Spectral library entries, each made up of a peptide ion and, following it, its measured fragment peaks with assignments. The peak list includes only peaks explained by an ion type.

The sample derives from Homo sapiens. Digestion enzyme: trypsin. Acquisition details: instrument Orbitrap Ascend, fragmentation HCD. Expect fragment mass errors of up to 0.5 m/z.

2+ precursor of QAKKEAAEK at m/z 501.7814
129.09;51 (y(1)-H2O),
147.14;21 (y(1)),
172.11;100 (a(2)),
183.17;8 (b(2)-NH3),
200.06;22 (b(2)),
328.29;9 (b(3)),
347.21;8 (y(3)),
438.06;7 (y(8)²⁺),
492.90;43 (p-H2O²⁺),
628.40;7 (a(6)),
638.40;7 (b(6)-H2O),
656.49;13 (b(6)),
657.35;13 (y(6)-H2O),
675.43;50 (y(6)),
676.47;8 (y(6) isotope),
727.51;30 (b(7)),
785.45;29 (y(7)-H2O),
786.49;61 (y(7)-NH3),
803.47;94 (y(7)),
856.57;40 (b(8)),
874.50;73 (y(8))
Confidence in the match: near certain